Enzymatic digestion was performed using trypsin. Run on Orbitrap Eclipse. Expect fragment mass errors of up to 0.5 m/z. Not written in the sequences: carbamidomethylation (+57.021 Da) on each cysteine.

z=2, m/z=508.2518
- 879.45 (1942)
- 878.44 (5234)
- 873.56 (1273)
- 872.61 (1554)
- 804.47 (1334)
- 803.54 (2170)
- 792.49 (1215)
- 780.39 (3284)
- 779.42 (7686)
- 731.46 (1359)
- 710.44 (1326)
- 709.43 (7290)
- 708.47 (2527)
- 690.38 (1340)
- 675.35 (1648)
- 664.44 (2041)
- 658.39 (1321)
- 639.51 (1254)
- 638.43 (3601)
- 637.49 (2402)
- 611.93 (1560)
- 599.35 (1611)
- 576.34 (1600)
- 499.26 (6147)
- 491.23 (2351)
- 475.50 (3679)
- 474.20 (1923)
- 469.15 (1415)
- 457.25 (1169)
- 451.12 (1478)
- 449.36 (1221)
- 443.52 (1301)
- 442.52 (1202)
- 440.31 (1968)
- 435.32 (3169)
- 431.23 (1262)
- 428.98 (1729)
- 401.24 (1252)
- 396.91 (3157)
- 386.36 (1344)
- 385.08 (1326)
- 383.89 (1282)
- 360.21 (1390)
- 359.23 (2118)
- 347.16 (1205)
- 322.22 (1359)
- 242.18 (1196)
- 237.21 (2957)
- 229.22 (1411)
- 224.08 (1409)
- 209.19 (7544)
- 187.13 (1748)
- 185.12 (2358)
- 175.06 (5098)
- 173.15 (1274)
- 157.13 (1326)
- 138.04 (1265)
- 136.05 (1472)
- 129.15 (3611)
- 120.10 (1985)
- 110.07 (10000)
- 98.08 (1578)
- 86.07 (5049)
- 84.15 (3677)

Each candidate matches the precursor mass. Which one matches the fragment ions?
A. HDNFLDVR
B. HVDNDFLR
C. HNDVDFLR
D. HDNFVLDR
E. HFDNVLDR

It's B: HVDNDFLR.

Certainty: high
Annotated peaks: 779.42 (y6), 209.19 (a2), 499.26 (parent-H2O^2), 878.44 (y7), 175.06 (y1), 86.07 (imm. L/I), 780.39 (y6 M+1), 435.32 (y3), 237.21 (b2), 664.44 (y5), 120.10 (imm. F), 879.45 (y7 M+1), 157.13 (y1-H2O)